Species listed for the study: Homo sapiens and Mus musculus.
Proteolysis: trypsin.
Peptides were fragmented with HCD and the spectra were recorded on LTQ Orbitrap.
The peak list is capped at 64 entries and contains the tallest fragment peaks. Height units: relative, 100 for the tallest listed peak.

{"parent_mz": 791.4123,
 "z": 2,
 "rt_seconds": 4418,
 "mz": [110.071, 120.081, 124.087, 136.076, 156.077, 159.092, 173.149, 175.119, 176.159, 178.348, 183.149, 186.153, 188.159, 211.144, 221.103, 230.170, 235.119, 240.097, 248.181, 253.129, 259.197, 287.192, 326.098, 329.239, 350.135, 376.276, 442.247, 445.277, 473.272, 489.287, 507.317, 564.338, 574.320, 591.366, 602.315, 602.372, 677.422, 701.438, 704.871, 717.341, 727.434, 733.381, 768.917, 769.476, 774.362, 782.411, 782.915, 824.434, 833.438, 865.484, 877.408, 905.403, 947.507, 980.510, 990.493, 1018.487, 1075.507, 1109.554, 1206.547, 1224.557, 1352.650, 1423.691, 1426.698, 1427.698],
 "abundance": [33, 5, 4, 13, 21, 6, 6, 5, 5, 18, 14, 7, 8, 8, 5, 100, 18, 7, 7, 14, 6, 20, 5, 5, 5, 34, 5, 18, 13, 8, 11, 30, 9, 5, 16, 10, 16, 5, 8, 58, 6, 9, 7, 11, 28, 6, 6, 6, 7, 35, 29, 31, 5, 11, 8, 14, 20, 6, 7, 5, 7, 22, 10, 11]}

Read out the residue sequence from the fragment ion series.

Taking the precursor at m/z 791.4123 with its charge of 2+, we get a neutral mass of 1580.810 Da.

We read the y series from the C-terminus, starting from water plus a proton (19.018):
y1 376.276: +357.258 = K(+229.16)
y2 507.317: +131.041 = M
y3 564.338: +57.021 = G
y4 677.422: +113.084 = L/I
y6 865.484: +188.062 = tentatively G + M, or S + T, order unknown
y7 980.510: +115.026 = D
y8 1109.554: +129.044 = E
Remaining mass between the last y ion and MH+: 472.26 = tentatively D + Q, or E + N, or G + W, after taking off the terminal +229.16, order unknown

b series | from N-terminus | start H+ (1.007):
b1 287.192: +286.185 = G with the terminal +229.16
b2 473.272: +186.080 = W
b3 602.315: +129.043 = E
b4 717.341: +115.026 = D
b5 774.362: +57.021 = G
b6 905.403: +131.041 = M
b7 1018.487: +113.084 = L/I
b8 1075.507: +57.020 = G
b9 1206.547: +131.040 = M
Interval from the last b ion to the full peptide (MH+ less H2O): 357.26 = K(+229.16)

Calculated mass 1580.810 Da; matched peptide (tmt)-GWEDGMLGMK(tmt). The mass differences alone cannot distinguish L from I.

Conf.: 0.99
Fragment annotation: intact tag at 230.170 | b4 at 717.341 | y6 at 865.484 | y1 at 376.276 | b6 at 905.403 | y3 at 564.338 | a6 at 877.408 | b5 at 774.362 | b1 at 287.192 | b8 at 1075.507 | a2 at 445.277 | y4 at 677.422 | b3 at 602.315 | b7 at 1018.487 | b2 at 473.272 | y2 at 507.317 | y7 at 980.510 | a3 at 574.320 | a7 at 990.493 | b9 at 1206.547 | prec-H2O++ isotope at 782.915 | prec-H2O++ at 782.411 | y8 at 1109.554 | a1 at 259.197 | imm. W at 159.092